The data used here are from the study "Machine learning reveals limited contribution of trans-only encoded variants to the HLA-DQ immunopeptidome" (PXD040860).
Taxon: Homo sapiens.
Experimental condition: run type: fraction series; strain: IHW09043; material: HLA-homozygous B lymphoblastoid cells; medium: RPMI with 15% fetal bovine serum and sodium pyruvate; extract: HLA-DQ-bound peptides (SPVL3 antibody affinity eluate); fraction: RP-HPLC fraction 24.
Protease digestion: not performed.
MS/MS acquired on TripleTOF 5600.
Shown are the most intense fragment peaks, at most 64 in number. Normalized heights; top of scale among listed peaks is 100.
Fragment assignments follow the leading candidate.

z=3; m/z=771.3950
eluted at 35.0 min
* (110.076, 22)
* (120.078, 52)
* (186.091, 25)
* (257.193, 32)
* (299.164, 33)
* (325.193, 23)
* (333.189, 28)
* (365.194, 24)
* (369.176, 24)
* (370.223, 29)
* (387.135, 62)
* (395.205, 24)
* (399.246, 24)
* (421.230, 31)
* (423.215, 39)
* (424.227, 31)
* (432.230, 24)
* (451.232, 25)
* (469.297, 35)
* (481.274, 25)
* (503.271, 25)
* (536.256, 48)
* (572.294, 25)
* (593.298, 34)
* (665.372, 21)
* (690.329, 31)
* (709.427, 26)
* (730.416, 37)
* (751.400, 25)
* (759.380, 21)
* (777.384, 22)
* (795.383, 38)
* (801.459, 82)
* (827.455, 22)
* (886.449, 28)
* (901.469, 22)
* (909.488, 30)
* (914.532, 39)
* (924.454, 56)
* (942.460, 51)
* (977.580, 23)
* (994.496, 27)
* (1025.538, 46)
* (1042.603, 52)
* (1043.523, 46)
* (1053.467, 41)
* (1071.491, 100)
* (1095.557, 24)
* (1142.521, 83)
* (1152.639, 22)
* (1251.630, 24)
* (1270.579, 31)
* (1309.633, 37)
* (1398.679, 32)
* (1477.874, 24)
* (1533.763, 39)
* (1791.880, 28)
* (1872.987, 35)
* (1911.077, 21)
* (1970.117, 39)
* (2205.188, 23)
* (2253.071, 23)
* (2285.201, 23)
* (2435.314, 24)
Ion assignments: 333.19 [y3 +DKA], 432.23 [y4 +V], 503.27 [y5 +A], 730.42 [y7 +NI], 801.46 [y8 +A], 914.53 [y9 +L], 1042.60 [y11 +GA], 759.38 [y15^2+], 795.38 [b7], 942.46 [b8 +F], 1071.49 [b9 +E], 536.26 [b9^2+], 1142.52 [b10 +A], 1270.58 [b11 +Q], 1398.68 [b13 +GA], 1025.54 [y11-NH3], 1152.64 [y12-H2O], 690.33 [b6-H2O], 777.38 [b7-H2O], 924.45 [b8-H2O], 1053.47 [b9-H2O], 1309.63 [b12-H2O], 1791.88 [b17-H2O], 2205.19 [b21-H2O], 186.09 [int QG], 120.08 [imm. F]
Proposed peptide: EFGRFASFEAQGALANIAVDKA (secure)
Modifications: none; Molecular formula: C104H158N28O32; Monoisotopic mass: 2311.1597 Da; Mass error: +1.5 ppm; Explained intensity: 50%; Source protein: HLA class II histocompatibility antigen, DR alpha chain (HLA-DRA, P01903); Protein positions: 72-93; Neutral mass: 2311.163 Da